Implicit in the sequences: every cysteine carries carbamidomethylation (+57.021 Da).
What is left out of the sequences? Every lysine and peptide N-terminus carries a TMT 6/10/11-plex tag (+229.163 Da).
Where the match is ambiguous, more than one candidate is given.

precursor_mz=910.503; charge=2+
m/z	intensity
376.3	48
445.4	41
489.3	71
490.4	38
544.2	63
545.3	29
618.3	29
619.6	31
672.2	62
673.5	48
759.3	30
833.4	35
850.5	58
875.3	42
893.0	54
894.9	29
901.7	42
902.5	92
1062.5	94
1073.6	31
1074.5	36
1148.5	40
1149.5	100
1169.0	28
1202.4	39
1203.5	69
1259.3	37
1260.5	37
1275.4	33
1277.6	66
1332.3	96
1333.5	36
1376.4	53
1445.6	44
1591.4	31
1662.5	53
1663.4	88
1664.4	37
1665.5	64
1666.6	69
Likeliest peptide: SQVQSWQEELK [0.99]
Molecular formula: C75[13C]8H132N18[15N]2O25
Calculated monoisotopic mass: 1818.9882 Da
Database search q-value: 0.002
Observed mass: 1818.991 Da
Residues whose order the peaks leave open: S1-Q2
Assignments: 489.3 y2+, 544.2 b3+, 672.2 b4+, 376.3 y1+, 901.7 p-H2O++, 875.3 y5+, 445.4 b2+, 1148.5 y7+, 1202.4 b8+, 1073.6 b7+, 759.3 b5+, 618.3 y3+, 545.3 b3+ isotope

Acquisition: Species in the dataset: Homo sapiens and Mus musculus. Conditions of this sample: material: hippocampus; tmt channels: Ubqln2 knockout and wild type littermates mixed; method: TMT10-plex SPS-MS3, Orbitrap Fusion; fraction: 3. Proteolysis: trypsin. These are CID spectra. MS2 resolution: low (0.5 m/z tolerance).